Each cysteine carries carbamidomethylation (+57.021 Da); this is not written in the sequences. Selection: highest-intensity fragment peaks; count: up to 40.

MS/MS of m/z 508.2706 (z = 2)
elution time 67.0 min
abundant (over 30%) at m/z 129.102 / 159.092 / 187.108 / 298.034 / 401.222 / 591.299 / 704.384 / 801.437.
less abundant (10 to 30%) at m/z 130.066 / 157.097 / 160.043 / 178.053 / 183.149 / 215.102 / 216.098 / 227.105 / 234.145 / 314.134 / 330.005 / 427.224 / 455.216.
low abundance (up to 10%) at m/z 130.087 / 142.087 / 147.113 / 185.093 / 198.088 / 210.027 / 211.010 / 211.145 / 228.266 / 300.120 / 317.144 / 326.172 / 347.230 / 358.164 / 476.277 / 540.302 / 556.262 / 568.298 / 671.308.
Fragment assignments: 147.113: y1, 234.145: y2, 347.230: y3, 476.277: y4, 591.299: y5, 704.384: y6, 801.437: y7, 401.222: y7^2, 215.102: b2, 129.102: y1-18, 130.087: y1-17, 187.108: a2, 183.149: internal-PL-28, 211.145: internal-PL, 326.172: internal-PLD, 358.164: internal-LDE, 455.216: internal-PLDE, 568.298: internal-PLDEL
Interpretation: DVPLDELSK
Est. probability: 99%
Other possibilities: none close
Elemental formula: C44H74N10O17; Calculated mass: 1014.5233 Da; Cleavages seen: 7 of 8; From protein: Nitrite reductase MB (LOC112460898, A0A6J1QKL2); Precursor neutral mass: 1014.527 Da; Order taken from the database: D1-V2

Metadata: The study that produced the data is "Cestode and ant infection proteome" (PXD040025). The sample originates from Temnothorax nylanderi. The study asks how the cestode Anomotaenia brevis changes its ant intermediate host Temnothorax nylanderi, which lives longer and changes behaviour and colour when infected. Haemolymph proteomes of infected ants and uninfected ants were compared to find parasite-secreted proteins and shifts in host proteins. Proteins were subjected to digestion with trypsin. Precursors were fragmented using HCD; instrument: Q Exactive HF.